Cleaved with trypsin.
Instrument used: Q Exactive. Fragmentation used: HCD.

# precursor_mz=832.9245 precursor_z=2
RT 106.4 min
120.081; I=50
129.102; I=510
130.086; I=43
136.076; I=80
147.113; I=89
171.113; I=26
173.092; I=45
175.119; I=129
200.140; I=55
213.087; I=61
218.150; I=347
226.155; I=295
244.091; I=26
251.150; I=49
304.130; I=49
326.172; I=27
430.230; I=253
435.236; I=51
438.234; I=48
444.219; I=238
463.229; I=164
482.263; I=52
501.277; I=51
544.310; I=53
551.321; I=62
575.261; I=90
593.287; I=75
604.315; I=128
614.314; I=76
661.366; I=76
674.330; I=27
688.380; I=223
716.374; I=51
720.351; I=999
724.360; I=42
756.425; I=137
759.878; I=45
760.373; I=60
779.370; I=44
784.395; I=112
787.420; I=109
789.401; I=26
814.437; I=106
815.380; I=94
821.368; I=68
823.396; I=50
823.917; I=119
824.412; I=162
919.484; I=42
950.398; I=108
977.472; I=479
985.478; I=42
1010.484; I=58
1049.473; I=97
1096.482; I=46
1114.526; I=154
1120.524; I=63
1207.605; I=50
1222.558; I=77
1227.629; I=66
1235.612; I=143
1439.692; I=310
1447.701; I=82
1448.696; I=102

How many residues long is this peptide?
It has 14 residues.

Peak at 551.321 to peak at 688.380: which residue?
Between the peaks lies a gap of 137.059, matching histidine (H), for which the residue mass is 137.059.

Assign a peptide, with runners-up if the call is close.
{"PKPDIHPTWYPDAK": 0.99}

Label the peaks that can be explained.
y(1)-H2O+ 129.102; y(1)-NH3+ 130.086; Imm-Y 136.076; y(1)+ 147.113; y(2)-H2O+ 200.140; internal-PD 213.087; y(2)+ 218.150; b(2)+ 226.155; internal-IH 251.150; internal-PDI 326.172; y(4)+ 430.230; b(8)-NH3++ 435.236; b(4)+ 438.234; internal-PDIH 463.229; b(5)+ 551.321; y(5)+ 593.287; y(10)++ 614.314; b(6)+ 688.380; y(12)++ 720.351; b(12)++ 724.360; b(13)++ 759.878; b(13)++ isotope 760.373; y(6)+ 779.370; y(13)++ 784.395; parent-H2O++ 823.917; parent-NH3++ 824.412; y(8)+ 977.472; y(9)+ 1114.526; y(10)+ 1227.629; b(10)+ 1235.612; y(12)+ 1439.692; b(12)+ 1447.701; b(12)+ isotope 1448.696

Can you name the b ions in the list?
b2, b4, b5, b6, b10, b12 and b13.

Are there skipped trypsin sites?
There are none.